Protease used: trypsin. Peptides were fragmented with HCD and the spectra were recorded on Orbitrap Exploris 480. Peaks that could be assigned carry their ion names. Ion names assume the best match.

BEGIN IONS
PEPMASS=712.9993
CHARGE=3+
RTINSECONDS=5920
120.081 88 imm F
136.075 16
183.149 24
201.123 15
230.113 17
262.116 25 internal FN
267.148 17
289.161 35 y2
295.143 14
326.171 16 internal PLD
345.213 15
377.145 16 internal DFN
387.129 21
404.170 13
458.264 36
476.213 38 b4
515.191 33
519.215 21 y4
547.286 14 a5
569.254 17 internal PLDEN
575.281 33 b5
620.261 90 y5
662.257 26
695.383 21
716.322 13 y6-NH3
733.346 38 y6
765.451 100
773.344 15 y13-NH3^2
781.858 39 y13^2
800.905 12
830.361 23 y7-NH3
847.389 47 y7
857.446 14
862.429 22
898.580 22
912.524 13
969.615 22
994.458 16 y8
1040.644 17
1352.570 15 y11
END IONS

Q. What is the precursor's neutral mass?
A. M = (m/z − 1.00728) × 3 = 2135.976 Da.

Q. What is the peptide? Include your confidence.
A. VDFNVPLDENFNITDDNR [confident]

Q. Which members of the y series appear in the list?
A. y2, y4, y5, y6, y7, y8, y11 and y13.